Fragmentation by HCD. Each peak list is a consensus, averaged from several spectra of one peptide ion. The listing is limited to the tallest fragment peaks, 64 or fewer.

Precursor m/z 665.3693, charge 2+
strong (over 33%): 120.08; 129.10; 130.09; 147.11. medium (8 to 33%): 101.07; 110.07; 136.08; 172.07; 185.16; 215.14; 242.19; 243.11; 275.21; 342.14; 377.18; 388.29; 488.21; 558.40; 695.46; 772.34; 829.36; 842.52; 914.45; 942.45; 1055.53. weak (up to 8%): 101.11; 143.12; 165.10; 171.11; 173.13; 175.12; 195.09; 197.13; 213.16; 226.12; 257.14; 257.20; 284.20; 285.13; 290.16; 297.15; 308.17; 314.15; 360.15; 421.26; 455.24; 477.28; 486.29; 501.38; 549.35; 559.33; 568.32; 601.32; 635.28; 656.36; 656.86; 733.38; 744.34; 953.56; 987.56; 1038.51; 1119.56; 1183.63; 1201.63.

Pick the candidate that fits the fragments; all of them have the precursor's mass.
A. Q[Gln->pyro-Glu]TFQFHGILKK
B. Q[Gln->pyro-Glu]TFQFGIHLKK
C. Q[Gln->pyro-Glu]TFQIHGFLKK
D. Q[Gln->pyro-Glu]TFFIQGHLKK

Q[Gln->pyro-Glu]TFQFHGILKK, listed as A. How many b and y ions does each candidate match? 16 for A, 12 for B, 10 for C and 8 for D.

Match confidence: 99%
Annotation: 147.11 y1+ | 275.21 y2+ | 388.29 y3+ | 501.38 y4+ | 558.40 y5+ | 695.46 y6+ | 842.52 y7+ | 559.33 y9++ | 360.15 b3+ | 488.21 b4+ | 635.28 b5+ | 772.34 b6+ | 829.36 b7+ | 942.45 b8+ | 1055.53 b9+ | 1183.63 b10+ | 129.10 y1-H2O+ | 130.09 y1-NH3+ | 257.20 y2-H2O+ | 953.56 y8-NH3+ | 477.28 y8-NH3++ | 342.14 b3-H2O+ | 1038.51 b9-NH3+ | 744.34 a6+ | 914.45 a8+ | 656.36 precursor-H2O++ | 656.86 precursor-NH3++ | 143.12 int. GI-CO | 171.11 int. GI | 195.09 int. HG | 242.19 int. LK | 257.14 int. FH-CO | 284.20 int. GIL | 285.13 int. FH | 308.17 int. HGI | 377.18 int. TFQ | 421.26 int. HGIL | 455.24 int. FHGI | 101.07 immonium Q | 101.11 immonium K | 110.07 immonium H | 120.08 immonium F